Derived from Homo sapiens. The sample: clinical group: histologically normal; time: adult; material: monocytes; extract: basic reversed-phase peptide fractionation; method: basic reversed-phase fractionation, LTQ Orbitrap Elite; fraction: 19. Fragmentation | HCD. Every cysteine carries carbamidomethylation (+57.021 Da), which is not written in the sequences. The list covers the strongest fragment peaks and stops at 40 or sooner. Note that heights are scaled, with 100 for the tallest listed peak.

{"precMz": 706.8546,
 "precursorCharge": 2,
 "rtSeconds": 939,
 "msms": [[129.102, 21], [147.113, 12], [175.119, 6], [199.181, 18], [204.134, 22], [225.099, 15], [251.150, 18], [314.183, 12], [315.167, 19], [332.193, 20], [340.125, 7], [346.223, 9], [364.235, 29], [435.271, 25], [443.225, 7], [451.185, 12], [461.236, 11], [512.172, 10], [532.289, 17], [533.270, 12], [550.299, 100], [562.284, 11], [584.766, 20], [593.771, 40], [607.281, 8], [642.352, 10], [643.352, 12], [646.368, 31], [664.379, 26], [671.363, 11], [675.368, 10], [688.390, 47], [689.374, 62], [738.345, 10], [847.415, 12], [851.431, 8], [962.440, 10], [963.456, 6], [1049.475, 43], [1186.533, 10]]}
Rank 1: ILHSDGDLTEQGK (0.99)
Theoretical neutral mass: 1411.6943 Da
Matched intensity: 50%
Source protein: Sister chromatid cohesion protein PDS5 homolog B (PDS5B, Q9NTI5)
Protein positions: 857-869
Neutral mass: 1411.695 Da
Annotation:
* 1049.48 = y10
* 593.77 = y11(2+)
* 364.24 = b3
* 204.13 = y2
* 129.10 = y1-H2O
* 332.19 = y3
* 584.77 = y11-H2O(2+)
* 315.17 = y3-NH3
* 251.15 = internal-LH
* 199.18 = a2
* 225.10 = internal-HS
* 314.18 = y3-H2O
* 147.11 = y1
* 847.42 = y8
* 461.24 = y4
* 562.28 = y5
* 962.44 = y9
* 675.37 = y6
* 738.35 = b7
* 1186.53 = y11
* 346.22 = b3-H2O
* 851.43 = b8
* 443.23 = y4-H2O
* 340.13 = internal-HSD